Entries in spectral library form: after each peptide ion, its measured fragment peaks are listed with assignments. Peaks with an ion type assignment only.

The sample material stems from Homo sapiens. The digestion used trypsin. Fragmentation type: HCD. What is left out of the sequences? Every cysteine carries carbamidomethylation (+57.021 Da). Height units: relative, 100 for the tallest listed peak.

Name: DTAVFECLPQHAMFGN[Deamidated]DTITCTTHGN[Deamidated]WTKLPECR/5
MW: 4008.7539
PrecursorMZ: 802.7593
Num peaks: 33
110.07 29 imm. H
120.08 67 imm. F
133.04 15 imm. C(cam)
143.12 18 internal AV-CO
171.11 7 internal AV
175.12 8 y1
189.09 20 a2
199.07 62 b2-H2O
215.14 6 internal TI
217.08 22 b2
226.12 7 internal PQ
249.12 23 internal FE-CO
270.11 100 b3-H2O
277.12 17 internal FE
288.12 38 b3
335.15 16 y2
387.19 15 b4
437.15 20 internal FEC
445.19 13 internal N[Deamidated]DTI
561.25 64 y4
674.33 20 y5
699.83 8 y11^2+
750.35 7 y12^2+
800.88 7 y13^2+
880.90 17 y14^2+
931.42 47 y15^2+
950.42 9 y24^3+
1025.46 20 y26^3+
1038.49 8 y17^2+
1089.54 12 y8
1182.02 12 y20^2+
1255.56 7 y21^2+
1261.59 16 y10
Assignment confidence: 85%

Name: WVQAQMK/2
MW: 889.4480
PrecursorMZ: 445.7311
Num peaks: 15
129.10 77 y1-H2O
130.09 28 y1-NH3
147.11 56 y1
159.09 100 imm. W
258.16 43 a2
278.15 22 y2
286.15 11 b2
328.16 20 internal QAQ
388.20 10 y3-H2O
389.19 11 y3-NH3
406.22 10 y3
477.25 23 y4
588.28 30 y5-NH3
605.31 19 y5
704.38 34 y6
Assignment confidence: 99%

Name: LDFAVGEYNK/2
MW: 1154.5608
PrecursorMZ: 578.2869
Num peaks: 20
120.08 100 imm. F
129.10 31 y1-H2O
136.08 19 imm. Y
147.11 9 y1
201.12 18 a2
228.14 5 internal AVG
229.12 27 b2
244.13 10 y2-NH3
261.16 19 y2
286.14 5 internal VGE
334.14 13 internal DFA
350.13 6 internal GEY
376.19 13 b3
424.22 23 y3
553.26 6 y4
610.28 35 y5
709.35 32 y6
780.39 21 y7
927.46 11 y8
1042.48 7 y9
Assignment confidence: 99%